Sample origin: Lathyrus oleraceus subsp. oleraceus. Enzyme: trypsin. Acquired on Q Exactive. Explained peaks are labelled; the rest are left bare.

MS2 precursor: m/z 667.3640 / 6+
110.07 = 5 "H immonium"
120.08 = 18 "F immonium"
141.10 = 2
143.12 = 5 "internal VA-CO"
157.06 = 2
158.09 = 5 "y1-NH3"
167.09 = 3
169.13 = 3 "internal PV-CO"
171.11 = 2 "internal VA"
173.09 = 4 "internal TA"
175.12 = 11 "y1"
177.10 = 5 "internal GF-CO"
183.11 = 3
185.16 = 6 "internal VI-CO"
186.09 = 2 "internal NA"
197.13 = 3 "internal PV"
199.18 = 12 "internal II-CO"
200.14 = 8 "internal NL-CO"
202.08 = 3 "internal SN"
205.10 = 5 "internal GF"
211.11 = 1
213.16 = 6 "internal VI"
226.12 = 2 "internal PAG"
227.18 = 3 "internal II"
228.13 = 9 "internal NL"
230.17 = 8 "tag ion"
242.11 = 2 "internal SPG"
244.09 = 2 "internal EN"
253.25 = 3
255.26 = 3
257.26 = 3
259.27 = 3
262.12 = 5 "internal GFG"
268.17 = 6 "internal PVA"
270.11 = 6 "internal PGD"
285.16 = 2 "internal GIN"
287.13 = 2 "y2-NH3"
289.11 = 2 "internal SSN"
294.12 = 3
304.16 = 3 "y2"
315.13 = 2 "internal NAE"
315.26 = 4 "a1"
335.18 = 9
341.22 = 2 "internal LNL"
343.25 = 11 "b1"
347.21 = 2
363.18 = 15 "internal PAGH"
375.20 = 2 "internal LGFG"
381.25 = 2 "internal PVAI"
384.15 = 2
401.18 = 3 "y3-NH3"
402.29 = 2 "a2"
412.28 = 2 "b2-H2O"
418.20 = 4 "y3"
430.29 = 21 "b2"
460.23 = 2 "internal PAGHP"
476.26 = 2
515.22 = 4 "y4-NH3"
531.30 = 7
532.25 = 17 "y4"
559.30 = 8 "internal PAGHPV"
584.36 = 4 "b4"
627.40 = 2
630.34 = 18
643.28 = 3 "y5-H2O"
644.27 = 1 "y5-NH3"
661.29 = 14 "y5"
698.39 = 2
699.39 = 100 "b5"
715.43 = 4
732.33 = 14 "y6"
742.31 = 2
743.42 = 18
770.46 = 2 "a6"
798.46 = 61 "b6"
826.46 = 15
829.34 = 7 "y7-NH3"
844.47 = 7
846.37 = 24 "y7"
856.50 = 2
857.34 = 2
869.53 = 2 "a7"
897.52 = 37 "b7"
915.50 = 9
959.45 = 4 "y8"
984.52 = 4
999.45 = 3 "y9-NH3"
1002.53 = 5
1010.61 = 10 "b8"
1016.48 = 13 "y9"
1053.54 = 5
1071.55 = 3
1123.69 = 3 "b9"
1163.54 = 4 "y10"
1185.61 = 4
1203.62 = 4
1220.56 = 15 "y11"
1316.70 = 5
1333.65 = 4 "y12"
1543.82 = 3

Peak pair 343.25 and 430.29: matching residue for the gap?
A gap of 87.04 fits serine (S), residue mass 87.03.

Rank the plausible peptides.
#1 (tmt)-LSPGDVVIIPAGHPVAITASSNLNLLGFGINAENNER (confident, 99%)

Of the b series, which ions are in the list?
b1, b2, b4, b5, b6, b7, b8 and b9.

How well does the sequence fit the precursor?
Since the calculated m/z is 667.3644, the error works out to -0.6 ppm.